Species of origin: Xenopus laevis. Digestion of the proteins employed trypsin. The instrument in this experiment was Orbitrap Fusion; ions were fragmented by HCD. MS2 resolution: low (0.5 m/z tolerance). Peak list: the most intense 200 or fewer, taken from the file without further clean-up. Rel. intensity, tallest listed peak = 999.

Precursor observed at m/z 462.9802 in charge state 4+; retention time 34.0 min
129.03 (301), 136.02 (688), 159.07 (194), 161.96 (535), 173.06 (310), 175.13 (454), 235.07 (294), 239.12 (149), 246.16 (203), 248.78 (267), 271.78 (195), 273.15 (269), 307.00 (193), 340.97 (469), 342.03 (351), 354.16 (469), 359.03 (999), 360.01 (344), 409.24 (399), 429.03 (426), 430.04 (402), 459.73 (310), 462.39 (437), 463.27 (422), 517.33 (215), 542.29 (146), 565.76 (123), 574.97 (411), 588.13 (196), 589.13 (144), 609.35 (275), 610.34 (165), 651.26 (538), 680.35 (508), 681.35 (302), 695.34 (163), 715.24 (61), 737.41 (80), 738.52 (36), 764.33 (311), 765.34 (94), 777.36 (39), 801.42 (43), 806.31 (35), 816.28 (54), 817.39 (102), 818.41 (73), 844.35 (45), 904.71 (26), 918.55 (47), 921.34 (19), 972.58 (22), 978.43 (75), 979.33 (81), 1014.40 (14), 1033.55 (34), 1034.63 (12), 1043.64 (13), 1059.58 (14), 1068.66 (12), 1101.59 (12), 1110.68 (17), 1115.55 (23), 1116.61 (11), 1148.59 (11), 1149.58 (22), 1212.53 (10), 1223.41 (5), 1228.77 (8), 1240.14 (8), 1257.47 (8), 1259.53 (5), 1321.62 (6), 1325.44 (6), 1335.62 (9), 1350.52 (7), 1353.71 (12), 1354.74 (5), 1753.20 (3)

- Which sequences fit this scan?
  TDHYALDDTHALHLAR
Match confidence: 99%

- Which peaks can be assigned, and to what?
  175.13: y1; 246.16: y2; 359.03: y3; 248.78: y4++; 609.35: y5; 680.35: y6; 340.97: y6++; 918.55: y8; 459.73: y8++; 307.00: y8+++; 1033.55: y9; 1148.59: y10; 574.97: y10++; 354.16: b3; 588.13: b5; 816.28: b7; 565.76: y10-H2O++; 517.33: y9++ or b4; 817.39: y7 or y14++; 136.02: Y immonium; 360.01: y3 13C; 1034.63: y9 13C

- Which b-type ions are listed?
  b3, b5 and b7.